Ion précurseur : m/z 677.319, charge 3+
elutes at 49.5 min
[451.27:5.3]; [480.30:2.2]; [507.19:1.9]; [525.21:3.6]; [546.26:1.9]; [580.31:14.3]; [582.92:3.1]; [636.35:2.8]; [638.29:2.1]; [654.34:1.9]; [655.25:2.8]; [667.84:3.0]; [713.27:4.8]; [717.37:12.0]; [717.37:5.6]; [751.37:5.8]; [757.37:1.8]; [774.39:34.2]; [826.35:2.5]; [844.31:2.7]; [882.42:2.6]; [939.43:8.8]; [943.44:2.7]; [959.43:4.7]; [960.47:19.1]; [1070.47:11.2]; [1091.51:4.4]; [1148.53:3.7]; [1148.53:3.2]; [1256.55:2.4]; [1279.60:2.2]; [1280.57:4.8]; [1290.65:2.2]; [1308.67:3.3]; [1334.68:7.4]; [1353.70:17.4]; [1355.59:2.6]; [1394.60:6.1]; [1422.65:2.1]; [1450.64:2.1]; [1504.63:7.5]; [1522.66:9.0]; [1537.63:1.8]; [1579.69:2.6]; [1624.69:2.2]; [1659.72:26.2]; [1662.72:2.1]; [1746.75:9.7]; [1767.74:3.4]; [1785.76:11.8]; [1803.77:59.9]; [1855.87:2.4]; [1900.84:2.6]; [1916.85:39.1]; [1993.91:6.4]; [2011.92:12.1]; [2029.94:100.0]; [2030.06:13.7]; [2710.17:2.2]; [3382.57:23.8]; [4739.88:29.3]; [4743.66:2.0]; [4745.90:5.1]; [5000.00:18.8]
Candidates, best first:
1. LLGSHQDMGMWGHEYIR, secure, 99%
Mods: none | Cleavages seen: 14 of 16 | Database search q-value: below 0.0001 | Observed mass: 2028.935 Da | Residues whose order the peaks leave open: Y15-R17
Matched peaks: 2029.94 parent, 1803.77 y15, 1916.85 y16, 774.39 y6, 1659.72 y13, 960.47 y7, 580.31 y4, 717.37 y5, 1785.76 y15-H2O, 1070.47 b10, 1746.75 y14, 1522.66 y12, 939.43 b9, 1394.60 y11, 751.37 b7, 451.27 y3, 1091.51 y8, 1148.53 y9, 582.92 y14³⁺, 636.35 b6, 943.44 y7-NH3, 1579.69 b14, 882.42 b8, 1256.55 b11, 1422.65 a13, 1450.64 b13, 546.26 y8²⁺, 757.37 y6-NH3

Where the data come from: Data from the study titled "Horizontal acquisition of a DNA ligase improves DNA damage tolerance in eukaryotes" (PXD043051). Sample species: Adineta vaga. The sample: material: whole animal soluble protein extract. Proteolysis was carried out with trypsin. Mass spectrometer: timsTOF Pro.